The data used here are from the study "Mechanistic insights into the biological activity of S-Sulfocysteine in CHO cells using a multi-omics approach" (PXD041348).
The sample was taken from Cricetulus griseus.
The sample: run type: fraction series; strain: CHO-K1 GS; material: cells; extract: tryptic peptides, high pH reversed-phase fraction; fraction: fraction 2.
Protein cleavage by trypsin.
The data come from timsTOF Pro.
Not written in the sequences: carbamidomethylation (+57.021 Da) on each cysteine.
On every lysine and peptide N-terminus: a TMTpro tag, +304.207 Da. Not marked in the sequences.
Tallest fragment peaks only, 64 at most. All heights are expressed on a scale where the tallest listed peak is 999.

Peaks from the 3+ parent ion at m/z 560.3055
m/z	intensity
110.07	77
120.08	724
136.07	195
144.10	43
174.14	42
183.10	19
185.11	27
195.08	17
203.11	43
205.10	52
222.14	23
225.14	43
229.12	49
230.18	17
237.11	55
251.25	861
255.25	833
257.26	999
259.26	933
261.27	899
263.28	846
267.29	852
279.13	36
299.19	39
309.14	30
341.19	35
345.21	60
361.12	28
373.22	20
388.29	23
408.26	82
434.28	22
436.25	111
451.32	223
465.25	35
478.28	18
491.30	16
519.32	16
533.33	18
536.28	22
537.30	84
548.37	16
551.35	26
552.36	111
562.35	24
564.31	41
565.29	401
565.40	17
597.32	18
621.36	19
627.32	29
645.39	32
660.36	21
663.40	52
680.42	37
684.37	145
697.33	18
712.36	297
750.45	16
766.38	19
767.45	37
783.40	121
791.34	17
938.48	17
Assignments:
- imm F, 120.08
- a1, 408.26
- b1, 436.25
- y1, 451.32
- a2, 537.30
- y2, 552.36
- b2, 565.29
- y3-17, 663.40
- y3, 680.42
- a3, 684.37
- b3, 712.36
- y4, 767.45
- b4, 783.40
Hits:
  MEFAESQTK, probability 0.99
Molecular formula: C61[13C]14H121N13[15N]4O23S; Error: +3.2 ppm; Explained intensity: 24%